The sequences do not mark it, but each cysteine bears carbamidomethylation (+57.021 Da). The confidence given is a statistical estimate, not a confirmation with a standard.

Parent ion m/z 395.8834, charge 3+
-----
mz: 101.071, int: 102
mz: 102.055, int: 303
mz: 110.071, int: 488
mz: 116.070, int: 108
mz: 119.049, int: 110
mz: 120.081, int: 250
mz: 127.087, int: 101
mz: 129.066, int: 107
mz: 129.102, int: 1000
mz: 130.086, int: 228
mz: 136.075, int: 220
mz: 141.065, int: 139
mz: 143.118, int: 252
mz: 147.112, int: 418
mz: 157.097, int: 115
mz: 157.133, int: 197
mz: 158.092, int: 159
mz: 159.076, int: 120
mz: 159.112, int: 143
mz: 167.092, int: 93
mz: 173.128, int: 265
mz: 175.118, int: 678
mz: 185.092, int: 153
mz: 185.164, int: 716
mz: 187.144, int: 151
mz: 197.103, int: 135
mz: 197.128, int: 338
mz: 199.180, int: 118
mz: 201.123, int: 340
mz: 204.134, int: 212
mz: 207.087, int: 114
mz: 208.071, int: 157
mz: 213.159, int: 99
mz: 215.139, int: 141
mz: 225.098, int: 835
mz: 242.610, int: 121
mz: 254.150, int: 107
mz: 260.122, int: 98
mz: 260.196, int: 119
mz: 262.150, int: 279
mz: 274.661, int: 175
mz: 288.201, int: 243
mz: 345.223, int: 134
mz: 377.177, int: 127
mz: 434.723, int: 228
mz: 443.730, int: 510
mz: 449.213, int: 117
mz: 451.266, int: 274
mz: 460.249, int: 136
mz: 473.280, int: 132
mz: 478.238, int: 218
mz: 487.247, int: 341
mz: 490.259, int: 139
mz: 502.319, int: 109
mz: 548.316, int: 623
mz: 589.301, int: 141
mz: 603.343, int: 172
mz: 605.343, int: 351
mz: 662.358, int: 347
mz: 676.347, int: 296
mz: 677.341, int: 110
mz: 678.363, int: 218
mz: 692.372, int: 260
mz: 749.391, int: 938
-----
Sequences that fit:
1. VISHSNPYIR: high, 99%
Formula: C53H84N16O15 | Mass error: -1.5 ppm | Taxon: Dictyostelium discoideum | Measured neutral mass: 1184.628 Da
Interpreted peaks: 110.071 -> immonium H, 136.075 -> immonium Y, 158.092 -> y1-NH3, 175.118 -> y1, 185.164 -> a2, 213.159 -> b2, 274.661 -> y4(2+), 288.201 -> y2, 434.723 -> y7-H2O(2+), 443.730 -> y7(2+), 451.266 -> y3, 478.238 -> y8-H2O(2+), 487.247 -> y8(2+), 548.316 -> y4, 662.358 -> y5, 749.391 -> y6

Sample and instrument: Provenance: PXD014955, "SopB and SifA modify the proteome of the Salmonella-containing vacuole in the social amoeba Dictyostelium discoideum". Species in the dataset: Dictyostelium discoideum and Salmonella enterica subsp. enterica serovar Typhimurium str. 14028S. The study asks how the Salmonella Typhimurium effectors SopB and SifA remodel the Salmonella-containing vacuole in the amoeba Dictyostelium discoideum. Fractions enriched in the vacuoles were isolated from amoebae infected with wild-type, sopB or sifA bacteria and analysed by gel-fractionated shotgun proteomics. Experimental condition: fraction: gel slice 4. Protease used: trypsin. Peptides were fragmented with HCD and the spectra were recorded on Q Exactive.